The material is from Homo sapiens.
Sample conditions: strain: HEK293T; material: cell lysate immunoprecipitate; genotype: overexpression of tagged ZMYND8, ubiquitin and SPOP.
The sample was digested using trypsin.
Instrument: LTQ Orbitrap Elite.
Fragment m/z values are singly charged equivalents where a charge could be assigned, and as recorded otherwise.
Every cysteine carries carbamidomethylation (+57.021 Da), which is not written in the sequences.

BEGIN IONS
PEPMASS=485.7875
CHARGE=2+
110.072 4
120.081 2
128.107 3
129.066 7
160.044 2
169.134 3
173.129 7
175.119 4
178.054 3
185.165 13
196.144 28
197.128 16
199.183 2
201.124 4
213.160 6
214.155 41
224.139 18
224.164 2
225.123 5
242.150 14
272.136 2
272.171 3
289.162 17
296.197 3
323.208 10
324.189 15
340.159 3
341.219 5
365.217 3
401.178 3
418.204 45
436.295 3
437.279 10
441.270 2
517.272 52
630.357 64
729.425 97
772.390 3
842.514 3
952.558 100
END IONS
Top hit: QIVLVEGGR (0.99)
Chemical formula: C42H75N13O13
Mass error: -0.3 ppm
Explained intensity: 69%
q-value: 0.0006
Species: Homo sapiens
Measured neutral mass: 969.560 Da
Assigned peaks: y1 175.119; y3 289.162; y4 418.204; y5 517.272; y6 630.357; y7 729.425; y7^2 365.217; y8 842.514; b2 242.150; b3 341.219; y3-17 272.136; y4-17 401.178; b2-18 224.139; b2-17 225.123; b3-18 323.208; b3-17 324.189; b4-18 436.295; b4-17 437.279; a2 214.155; IV-28 internal 185.165; IV internal 213.160; VLVE internal 441.270